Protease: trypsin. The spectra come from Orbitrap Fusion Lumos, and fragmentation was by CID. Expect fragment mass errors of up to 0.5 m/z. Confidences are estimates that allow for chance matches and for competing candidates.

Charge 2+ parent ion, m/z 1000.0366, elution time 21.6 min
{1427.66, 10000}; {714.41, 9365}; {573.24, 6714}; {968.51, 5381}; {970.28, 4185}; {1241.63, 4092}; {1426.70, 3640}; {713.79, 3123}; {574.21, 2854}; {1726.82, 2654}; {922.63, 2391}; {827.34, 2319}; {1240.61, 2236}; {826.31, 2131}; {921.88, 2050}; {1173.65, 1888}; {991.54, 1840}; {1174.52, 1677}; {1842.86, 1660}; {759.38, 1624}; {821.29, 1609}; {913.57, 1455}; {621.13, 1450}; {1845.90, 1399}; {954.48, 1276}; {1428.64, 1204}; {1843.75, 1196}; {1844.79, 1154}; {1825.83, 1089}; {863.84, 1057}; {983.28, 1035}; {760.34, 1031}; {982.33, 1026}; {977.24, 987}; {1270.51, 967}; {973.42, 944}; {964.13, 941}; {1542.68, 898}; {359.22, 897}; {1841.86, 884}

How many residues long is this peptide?
Its length is 13 residues.

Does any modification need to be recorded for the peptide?
Yes. To be listed: a TMT 6/10/11-plex tag on the N-terminus and a TMT 6/10/11-plex tag on K7.

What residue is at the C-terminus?
That is arginine (R).

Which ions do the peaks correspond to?
573.24: b3; 1426.70: y10; 713.79: y10^2+; 574.21: b3 iso1; 1240.61: y8; 826.31: y6; 1173.65: b7; 1174.52: b7 iso1; 759.38: b5; 621.13: y8^2+; 760.34: b5 iso1; 1270.51: b8; 359.22: b1

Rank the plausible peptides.
[TMT6plex]-EVDGEGK[TMT6plex]PYYEVR, confident, 99%